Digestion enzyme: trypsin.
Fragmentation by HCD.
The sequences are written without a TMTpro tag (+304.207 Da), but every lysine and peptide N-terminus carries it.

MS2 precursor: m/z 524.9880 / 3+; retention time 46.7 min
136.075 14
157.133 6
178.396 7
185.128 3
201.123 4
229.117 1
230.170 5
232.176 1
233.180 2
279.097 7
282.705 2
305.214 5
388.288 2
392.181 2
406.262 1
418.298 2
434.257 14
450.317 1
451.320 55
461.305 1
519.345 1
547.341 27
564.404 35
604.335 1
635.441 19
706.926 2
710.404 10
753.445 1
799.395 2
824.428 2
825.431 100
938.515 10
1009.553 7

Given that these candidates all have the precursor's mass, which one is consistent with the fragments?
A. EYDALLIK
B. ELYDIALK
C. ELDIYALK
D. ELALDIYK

Choose B, ELYDIALK. Looking at matched b and y ions, we get 5 for A, 10 for B, 8 for C and 3 for D.

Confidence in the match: firm
Assignments:
m/z 825.431: b4+
m/z 451.320: y1+
m/z 564.404: y2+
m/z 547.341: b2+
m/z 635.441: y3+
m/z 434.257: b1+
m/z 136.075: imm(Y)
m/z 938.515: b5+
m/z 710.404: b3+
m/z 1009.553: b6+
m/z 279.097: internal YD
m/z 157.133: internal IA-CO
m/z 305.214: tag ion
m/z 201.123: internal DI-CO
m/z 185.128: internal IA
m/z 282.705: y2++
m/z 392.181: internal LYD
m/z 519.345: a2+
m/z 229.117: internal DI
m/z 406.262: a1+